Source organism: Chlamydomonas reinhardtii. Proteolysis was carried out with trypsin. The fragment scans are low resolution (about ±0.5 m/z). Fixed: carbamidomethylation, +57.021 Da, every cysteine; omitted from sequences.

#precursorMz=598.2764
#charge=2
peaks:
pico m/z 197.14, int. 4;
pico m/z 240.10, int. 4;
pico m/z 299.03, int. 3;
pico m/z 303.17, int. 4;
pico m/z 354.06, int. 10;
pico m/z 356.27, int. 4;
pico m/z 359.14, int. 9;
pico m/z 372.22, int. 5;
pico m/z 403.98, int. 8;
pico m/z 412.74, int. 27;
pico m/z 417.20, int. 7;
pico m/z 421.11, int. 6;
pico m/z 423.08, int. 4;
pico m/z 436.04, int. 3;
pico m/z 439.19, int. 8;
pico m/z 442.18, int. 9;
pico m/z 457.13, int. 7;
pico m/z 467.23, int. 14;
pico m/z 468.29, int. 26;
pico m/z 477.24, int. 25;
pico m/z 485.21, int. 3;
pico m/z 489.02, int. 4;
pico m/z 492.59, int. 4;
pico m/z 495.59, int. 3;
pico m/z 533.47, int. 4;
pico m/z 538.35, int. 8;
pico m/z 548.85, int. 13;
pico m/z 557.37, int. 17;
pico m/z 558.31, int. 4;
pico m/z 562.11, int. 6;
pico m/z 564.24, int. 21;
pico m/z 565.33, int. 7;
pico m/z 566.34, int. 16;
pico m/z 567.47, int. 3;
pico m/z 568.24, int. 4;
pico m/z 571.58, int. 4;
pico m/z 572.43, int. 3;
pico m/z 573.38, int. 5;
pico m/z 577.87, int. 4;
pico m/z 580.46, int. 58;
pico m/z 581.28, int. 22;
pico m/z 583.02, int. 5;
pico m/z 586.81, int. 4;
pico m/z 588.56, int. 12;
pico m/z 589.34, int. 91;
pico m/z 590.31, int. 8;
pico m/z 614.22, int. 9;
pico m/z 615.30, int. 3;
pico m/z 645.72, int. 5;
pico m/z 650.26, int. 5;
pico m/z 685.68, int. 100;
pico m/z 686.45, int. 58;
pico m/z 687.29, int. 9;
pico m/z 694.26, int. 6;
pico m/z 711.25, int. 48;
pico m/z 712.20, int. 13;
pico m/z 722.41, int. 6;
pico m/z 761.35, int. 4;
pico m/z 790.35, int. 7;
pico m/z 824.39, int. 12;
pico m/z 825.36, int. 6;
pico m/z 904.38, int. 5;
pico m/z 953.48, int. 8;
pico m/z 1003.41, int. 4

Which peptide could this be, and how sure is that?
ELEIM(ox)M(ox)NQR
Estimated confidence: high

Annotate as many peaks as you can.
303.17 -> y_2, 354.06 -> b_3-H2O, 356.27 -> y_5^2, 372.22 -> b_3, 412.74 -> y_6^2, 417.20 -> y_3, 467.23 -> b_4-H2O, 468.29 -> y_7-H2O^2 or b_4-NH3, 477.24 -> y_7^2, 485.21 -> b_4, 564.24 -> y_4, 565.33 -> y_4 iso1, 589.34 -> precursor-H2O^2, 614.22 -> b_5-H2O, 615.30 -> b_5-H2O iso1, 694.26 -> y_5-NH3, 711.25 -> y_5, 712.20 -> y_5 iso1, 761.35 -> b_6-H2O, 824.39 -> y_6, 825.36 -> y_6 iso1, 953.48 -> y_7, 1003.41 -> b_8-H2O

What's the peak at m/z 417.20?
m/z 417.20 represents y_3, namely the last 3 residues (NQR), charge 1+.

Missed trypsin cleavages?
None.

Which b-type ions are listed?
b3 and b4.